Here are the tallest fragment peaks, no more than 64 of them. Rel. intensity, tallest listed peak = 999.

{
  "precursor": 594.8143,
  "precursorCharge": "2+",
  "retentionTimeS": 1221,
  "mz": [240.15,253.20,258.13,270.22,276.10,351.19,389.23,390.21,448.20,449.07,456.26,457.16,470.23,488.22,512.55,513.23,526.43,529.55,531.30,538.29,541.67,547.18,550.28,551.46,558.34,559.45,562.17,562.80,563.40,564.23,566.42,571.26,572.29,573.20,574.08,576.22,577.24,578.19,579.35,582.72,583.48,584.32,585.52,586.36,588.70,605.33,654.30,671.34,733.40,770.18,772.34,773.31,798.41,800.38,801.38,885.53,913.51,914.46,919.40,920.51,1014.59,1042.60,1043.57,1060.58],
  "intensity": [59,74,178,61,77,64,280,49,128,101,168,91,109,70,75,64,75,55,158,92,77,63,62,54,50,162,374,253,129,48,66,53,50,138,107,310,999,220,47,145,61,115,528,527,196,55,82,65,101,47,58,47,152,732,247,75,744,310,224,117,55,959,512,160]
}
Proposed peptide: IRGEQSELEK (confidence 99%)
Modifications: none
Calculated monoisotopic mass: 1187.6146 Da
Error: -0.5 ppm
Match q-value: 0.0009
From protein: DNA topoisomerase 4 subunit A (parC, P0AFI3)
Observed mass: 1187.614 Da
Residues whose order the peaks leave open: G3-E4
Peak assignments: 276.10 -> y2, 389.23 -> y3, 605.33 -> y5, 733.40 -> y6, 919.40 -> y8, 538.29 -> y9^2, 270.22 -> b2, 456.26 -> b4, 584.32 -> b5, 671.34 -> b6, 800.38 -> b7, 913.51 -> b8, 1042.60 -> b9, 258.13 -> y2-H2O, 253.20 -> b2-NH3, 566.42 -> b5-H2O, 654.30 -> b6-NH3, 885.53 -> a8, 1014.59 -> a9, 585.52 -> precursor-H2O^2, 390.21 -> y3 iso1, 801.38 -> b7 iso1, 914.46 -> b8 iso1, 920.51 -> y8 iso1, 1043.57 -> b9 iso1

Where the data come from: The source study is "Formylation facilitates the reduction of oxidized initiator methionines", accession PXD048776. The sample under study is from Escherichia coli. The study asks how formylation or acetylation of initiator methionines affects their oxidation and their enzymatic reduction by methionine sulfoxide reductases. These two runs appear to be in vitro assays of a formylated MobB N-terminal substrate reduced by MsrA or by MsrB. Recorded for this sample: method: C18 nanoLC, Orbitrap Fusion Lumos, positive mode, DDA CID. The proteins were cleaved with trypsin. The fragmentation method was CID. Fragment tolerance: 0.5 m/z.